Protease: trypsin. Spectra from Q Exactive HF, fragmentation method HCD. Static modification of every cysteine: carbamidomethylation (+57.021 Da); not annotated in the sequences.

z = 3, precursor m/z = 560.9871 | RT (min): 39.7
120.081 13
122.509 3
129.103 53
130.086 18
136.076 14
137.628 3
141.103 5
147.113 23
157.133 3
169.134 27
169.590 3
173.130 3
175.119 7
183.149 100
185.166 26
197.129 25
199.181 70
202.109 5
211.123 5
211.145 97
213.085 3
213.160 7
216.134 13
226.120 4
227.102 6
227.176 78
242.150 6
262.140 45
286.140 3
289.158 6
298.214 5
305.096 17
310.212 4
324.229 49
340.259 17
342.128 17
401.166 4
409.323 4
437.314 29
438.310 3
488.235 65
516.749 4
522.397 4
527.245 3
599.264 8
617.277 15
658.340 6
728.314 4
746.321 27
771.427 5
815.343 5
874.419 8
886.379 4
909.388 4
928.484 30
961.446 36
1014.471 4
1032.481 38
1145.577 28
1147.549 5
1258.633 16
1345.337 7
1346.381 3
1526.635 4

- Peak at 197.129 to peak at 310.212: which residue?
  Observed 113.083, residue mass 113.084, matched to leucine or isoleucine (L/I).

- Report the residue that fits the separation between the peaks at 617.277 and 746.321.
  The separation is 129.044, consistent with glutamate (E) at residue mass 129.043.

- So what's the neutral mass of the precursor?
  From (m/z − 1.00728) × 3 we get 1679.939 Da.

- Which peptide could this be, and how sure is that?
  VPLILLASKEEPEDK [very strong]

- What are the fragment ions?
  y1 at 147.113, y2 at 262.140, y4 at 488.235, y5 at 617.277, y6 at 746.321, y7 at 874.419, y8 at 961.446, y9 at 1032.481, y9(2+) at 516.749, y10 at 1145.577, b2 at 197.129, b3 at 310.212, y1-H2O at 129.103, y1-NH3 at 130.086, y5-H2O at 599.264, y6-H2O at 728.314, y9-H2O at 1014.471, a2 at 169.134, LLA internal at 298.214, PLI internal at 324.229, LIL internal at 340.259, PED internal at 342.128, PLIL internal at 437.314

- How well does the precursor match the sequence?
  Taking 560.9855 as the calculated m/z, the error equals +2.9 ppm.

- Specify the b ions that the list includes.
  b2 and b3.